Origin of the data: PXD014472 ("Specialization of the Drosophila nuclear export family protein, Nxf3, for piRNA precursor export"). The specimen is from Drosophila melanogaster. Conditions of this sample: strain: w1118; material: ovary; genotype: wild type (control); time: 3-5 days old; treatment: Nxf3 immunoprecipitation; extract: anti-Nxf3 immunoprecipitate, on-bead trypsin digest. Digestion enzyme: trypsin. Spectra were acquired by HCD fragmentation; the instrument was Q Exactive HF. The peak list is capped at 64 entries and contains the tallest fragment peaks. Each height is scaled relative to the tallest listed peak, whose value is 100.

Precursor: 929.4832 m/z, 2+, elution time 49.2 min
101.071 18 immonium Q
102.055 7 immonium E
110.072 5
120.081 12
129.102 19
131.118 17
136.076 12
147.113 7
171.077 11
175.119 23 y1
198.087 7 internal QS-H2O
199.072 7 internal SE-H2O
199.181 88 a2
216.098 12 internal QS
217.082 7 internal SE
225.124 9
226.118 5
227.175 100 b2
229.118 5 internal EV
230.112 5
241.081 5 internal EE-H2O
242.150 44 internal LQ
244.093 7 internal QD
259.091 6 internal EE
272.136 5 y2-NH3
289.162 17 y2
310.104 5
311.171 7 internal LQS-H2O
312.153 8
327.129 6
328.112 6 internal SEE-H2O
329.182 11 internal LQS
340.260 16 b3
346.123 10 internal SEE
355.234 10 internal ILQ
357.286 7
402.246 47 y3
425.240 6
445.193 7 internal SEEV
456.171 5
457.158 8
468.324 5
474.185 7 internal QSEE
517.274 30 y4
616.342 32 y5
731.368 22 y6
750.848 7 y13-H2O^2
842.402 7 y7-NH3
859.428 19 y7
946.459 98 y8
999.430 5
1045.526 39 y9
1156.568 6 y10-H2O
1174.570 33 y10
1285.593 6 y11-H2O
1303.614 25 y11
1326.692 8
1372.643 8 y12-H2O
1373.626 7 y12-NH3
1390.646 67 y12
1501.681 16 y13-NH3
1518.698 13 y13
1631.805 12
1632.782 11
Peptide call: LILQSEEVSQDVDLNR [confident, 99%]
Molecular formula: C78H132N22O30
Precursor error: +2.1 ppm
Intensity explained: 83%
Protein match: GH08677p (nmd, Q9VL02)
Position in protein: 277-292
Protein's organism: Drosophila melanogaster
Observed mass: 1856.952 Da